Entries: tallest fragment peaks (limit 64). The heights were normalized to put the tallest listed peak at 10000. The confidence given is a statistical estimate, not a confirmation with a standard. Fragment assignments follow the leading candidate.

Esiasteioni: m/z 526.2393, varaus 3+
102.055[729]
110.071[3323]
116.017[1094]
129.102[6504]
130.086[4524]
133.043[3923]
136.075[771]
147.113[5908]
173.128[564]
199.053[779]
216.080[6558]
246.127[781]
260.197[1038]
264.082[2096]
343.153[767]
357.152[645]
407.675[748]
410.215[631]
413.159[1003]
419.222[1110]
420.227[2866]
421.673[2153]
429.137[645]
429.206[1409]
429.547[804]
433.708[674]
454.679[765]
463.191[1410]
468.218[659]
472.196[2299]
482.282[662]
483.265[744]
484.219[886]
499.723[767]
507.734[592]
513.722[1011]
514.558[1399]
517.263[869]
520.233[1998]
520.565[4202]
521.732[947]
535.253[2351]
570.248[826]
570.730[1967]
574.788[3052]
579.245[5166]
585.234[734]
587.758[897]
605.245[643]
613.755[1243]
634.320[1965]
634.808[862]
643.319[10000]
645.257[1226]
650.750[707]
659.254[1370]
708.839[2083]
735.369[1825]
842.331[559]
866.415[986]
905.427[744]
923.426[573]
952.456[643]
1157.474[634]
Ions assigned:
ion	m/z
y1 +K	147.113
y2 +L	260.197
y3 +C[Carbamidomethyl]	420.227
y4 +D	535.253
y5 +V	634.320
y6 +T	735.369
y9(2+) +RQE	574.788
y10(2+) +H	643.319
y11(2+) +M	708.839
b3 +C[Carbamidomethyl]MH	429.137
b4 +R	585.234
b5(2+) +Q	357.152
b6 +E	842.331
b6(2+)	421.673
b7(2+) +T	472.196
b8(2+) +V	521.732
b9 +D	1157.474
b9(2+)	579.245
b10(2+) +C[Carbamidomethyl]	659.254
y1-H2O	129.102
y1-NH3	130.086
y10-NH3(2+)	634.808
b6-NH3(2+)	413.159
b7-H2O(2+)	463.191
b9-NH3(2+)	570.730
b10-NH3(2+)	650.750
a1	133.043
a2	264.082
precursor-H2O(3+)	520.233
precursor-NH3(3+)	520.565
E immonium	102.055
H immonium	110.071
First choice: C[Carbamidomethyl]MHRQETVDC[Carbamidomethyl]LK (prob. 99%)
Modified residues: carbamidomethylation on C1 and carbamidomethylation on C10
Explained intensity: 71%
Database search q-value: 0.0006
Termini: one end was not made by the enzyme
Residues whose order the peaks leave open: none

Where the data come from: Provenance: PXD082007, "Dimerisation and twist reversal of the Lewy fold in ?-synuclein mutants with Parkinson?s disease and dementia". The biological source of the sample is Homo sapiens. The proteins had been digested by trypsin. How were the ions fragmented? By HCD.